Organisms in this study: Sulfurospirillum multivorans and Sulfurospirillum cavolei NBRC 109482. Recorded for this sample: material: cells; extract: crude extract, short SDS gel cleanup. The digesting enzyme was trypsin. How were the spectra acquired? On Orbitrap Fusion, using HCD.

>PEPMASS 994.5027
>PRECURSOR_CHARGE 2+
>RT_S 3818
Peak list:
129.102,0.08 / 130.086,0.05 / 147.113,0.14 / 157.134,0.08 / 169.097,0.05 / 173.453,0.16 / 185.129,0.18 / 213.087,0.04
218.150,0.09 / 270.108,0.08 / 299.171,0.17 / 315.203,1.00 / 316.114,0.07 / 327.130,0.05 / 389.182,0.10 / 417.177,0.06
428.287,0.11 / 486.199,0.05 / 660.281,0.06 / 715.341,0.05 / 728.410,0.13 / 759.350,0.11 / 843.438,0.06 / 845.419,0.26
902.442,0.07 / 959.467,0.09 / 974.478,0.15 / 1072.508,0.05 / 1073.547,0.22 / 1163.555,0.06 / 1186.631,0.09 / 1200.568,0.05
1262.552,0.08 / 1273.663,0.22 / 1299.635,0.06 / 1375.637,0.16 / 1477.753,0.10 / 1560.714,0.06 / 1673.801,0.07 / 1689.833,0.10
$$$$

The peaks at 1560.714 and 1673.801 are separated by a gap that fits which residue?
Subtraction gives 113.087, which matches the residue mass of leucine or isoleucine (L/I) (113.084).

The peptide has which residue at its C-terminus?
Residue: lysine (K).

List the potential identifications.
1) LANPDGFSIVMDHYIPAK - 99%

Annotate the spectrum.
* 129.10 = y1-H2O
* 130.09 = y1-NH3
* 147.11 = y1
* 157.13 = a2
* 169.10 = internal-PA
* 185.13 = b2
* 213.09 = internal-PD
* 218.15 = y2
* 270.11 = internal-PDG
* 299.17 = b3
* 315.20 = y3
* 327.13 = internal-NPD
* 417.18 = internal-PDGF
* 428.29 = y4
* 715.34 = b7
* 728.41 = y6
* 843.44 = y7
* 845.42 = y15²⁺
* 902.44 = y16²⁺
* 974.48 = y8
* 1073.55 = y9
* 1186.63 = y10
* 1273.66 = y11
* 1477.75 = y13
* 1560.71 = b14
* 1673.80 = b15
* 1689.83 = y15

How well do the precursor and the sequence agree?
Taking 994.5009 as the calculated m/z, the error equals +1.8 ppm.

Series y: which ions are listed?
y1, y2, y3, y4, y6, y7, y8, y9, y10, y11, y13, y15 and y16.

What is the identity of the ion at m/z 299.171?
Peak m/z 299.171 -> b3: the first 3 residues (LAN), charge 1+.